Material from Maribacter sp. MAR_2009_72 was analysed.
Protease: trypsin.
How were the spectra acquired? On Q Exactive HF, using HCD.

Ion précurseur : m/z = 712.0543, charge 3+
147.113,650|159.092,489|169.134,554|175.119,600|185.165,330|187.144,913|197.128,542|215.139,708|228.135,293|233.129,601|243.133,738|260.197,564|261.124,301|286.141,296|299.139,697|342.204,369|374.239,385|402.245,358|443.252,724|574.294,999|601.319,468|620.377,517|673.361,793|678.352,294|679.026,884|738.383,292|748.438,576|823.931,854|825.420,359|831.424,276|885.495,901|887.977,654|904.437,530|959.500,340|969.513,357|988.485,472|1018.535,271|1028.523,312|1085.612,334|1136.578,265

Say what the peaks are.
147.113: y1; 169.134: a2; 197.128: b2; 228.135: int. GGL; 260.197: y2; 286.141: int. GDL; 374.239: y4; 443.252: y8^2; 620.377: y6; 679.026: y18^3; 748.438: y7; 823.931: y15^2; 831.424: b14^2; 885.495: y8; 887.977: y16^2; 969.513: y17^2; 1085.612: y10

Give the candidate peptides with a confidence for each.
* VPYKGDLFESIHQFVGGLK 0.90